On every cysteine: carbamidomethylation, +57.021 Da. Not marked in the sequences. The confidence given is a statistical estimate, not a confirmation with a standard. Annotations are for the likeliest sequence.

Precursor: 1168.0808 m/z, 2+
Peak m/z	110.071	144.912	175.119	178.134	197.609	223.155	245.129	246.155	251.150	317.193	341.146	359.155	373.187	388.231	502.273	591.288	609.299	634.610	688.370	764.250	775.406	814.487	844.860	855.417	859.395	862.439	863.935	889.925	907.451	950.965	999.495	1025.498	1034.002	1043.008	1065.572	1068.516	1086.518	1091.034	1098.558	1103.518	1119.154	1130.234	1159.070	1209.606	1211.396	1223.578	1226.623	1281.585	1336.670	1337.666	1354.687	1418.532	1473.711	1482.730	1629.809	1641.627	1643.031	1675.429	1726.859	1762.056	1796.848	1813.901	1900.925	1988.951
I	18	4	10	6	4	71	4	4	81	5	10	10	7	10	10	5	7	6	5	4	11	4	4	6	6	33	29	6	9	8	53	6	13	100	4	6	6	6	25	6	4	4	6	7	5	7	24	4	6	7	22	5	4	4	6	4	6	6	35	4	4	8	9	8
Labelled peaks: 110.071 -> immonium H; 175.119 -> y(1); 223.155 -> a(2); 245.129 -> internal PF; 246.155 -> y(2); 251.150 -> b(2); 317.193 -> y(3); 359.155 -> internal PSSS; 373.187 -> internal PFQ; 388.231 -> y(4); 502.273 -> y(5); 591.288 -> b(6)-H2O; 609.299 -> b(6); 688.370 -> y(7); 775.406 -> y(8); 855.417 -> y(16)-NH3++; 859.395 -> b(16)-NH3++; 862.439 -> y(9); 863.935 -> y(16)++; 907.451 -> y(17)++; 950.965 -> y(18)++; 999.495 -> y(10); 1034.002 -> y(20)-H2O++; 1043.008 -> y(20)++; 1091.034 -> y(21)-NH3++; 1098.558 -> y(11); 1159.070 -> p-H2O++; 1209.606 -> y(12)-NH3; 1226.623 -> y(12); 1336.670 -> b(12); 1337.666 -> y(13)-NH3; 1354.687 -> y(13); 1473.711 -> b(13); 1482.730 -> y(14); 1629.809 -> y(15); 1726.859 -> y(16); 1813.901 -> y(17); 1900.925 -> y(18)
ID: HLPSSSPFQQQVHSSSVNAAAR 99%
Theoretical neutral mass: 2334.1465 Da | Intensity explained: 83% | Bond coverage: 18 of 21 | Species: Homo sapiens | Observed mass: 2334.147 Da | Order taken from the database: H1-L2, P3-S4, S16-V17

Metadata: The material is from Homo sapiens. The proteins underwent trypsin digestion. The experiment used HCD for fragmentation.